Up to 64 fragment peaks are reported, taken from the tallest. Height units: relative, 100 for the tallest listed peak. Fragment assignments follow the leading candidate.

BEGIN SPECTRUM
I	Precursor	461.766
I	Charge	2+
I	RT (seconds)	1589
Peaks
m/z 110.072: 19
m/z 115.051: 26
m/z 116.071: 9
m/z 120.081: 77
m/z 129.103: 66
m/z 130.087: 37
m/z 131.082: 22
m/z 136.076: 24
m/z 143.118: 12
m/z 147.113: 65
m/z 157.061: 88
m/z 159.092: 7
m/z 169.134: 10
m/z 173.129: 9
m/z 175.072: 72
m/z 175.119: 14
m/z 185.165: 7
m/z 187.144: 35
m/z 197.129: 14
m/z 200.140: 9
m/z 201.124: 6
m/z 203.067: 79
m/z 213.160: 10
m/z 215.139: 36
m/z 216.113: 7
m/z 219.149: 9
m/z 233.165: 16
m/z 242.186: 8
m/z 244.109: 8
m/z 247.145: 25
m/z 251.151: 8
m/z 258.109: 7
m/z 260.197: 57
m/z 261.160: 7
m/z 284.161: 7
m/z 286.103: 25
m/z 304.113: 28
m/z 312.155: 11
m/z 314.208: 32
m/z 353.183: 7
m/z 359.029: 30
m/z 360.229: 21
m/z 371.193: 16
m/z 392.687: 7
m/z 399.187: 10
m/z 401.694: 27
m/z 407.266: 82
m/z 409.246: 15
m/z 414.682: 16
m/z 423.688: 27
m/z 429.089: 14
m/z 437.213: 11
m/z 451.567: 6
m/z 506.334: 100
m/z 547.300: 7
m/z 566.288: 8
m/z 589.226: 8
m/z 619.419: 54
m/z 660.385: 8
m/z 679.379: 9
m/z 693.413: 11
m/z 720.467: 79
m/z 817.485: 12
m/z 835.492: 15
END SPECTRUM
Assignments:
147.113  y1
260.197  y2
407.266  y3
506.334  y4
619.419  y5
720.467  y6
835.492  y7
203.067  b2
304.113  b3
129.103  y1-H2O
130.087  y1-NH3
242.186  y2-H2O
817.485  y7-H2O
409.246  y7-H2O²⁺
286.103  b3-H2O
399.187  b4-H2O
175.072  a2
185.165  int LV-CO
187.144  int TL-CO
197.129  int TL-H2O
213.160  int LV
215.139  int TL
219.149  int VF-CO
233.165  int FL-CO
247.145  int VF
261.160  int FL
314.208  int TLV
360.229  int LVF
120.081  immonium F
Proposed peptide: SDTLVFLK
Estimated confidence: 99%
Chemical formula: C43H71N9O13
Monoisotopic mass: 921.5171 Da
Cleavages seen: 7 of 7
Source protein: ATP-dependent 6-phosphofructokinase subunit alpha (PFK1, P16861)
Residues: 141-148
Organism: Saccharomyces cerevisiae
Precursor neutral mass: 921.517 Da
Order not shown by the fragments: none

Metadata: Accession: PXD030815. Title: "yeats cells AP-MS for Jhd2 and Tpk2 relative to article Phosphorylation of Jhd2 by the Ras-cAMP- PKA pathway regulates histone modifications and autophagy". Material from Saccharomyces cerevisiae was analysed. Sample conditions: material: affinity-purified protein complexes from cell lysate; medium: YPD rich medium; time: grown to OD600 1.0; extract: anti-FLAG or IgG bead affinity purification, on-bead trypsin digest. enzyme=trypsin. Setup: Q Exactive HF, HCD.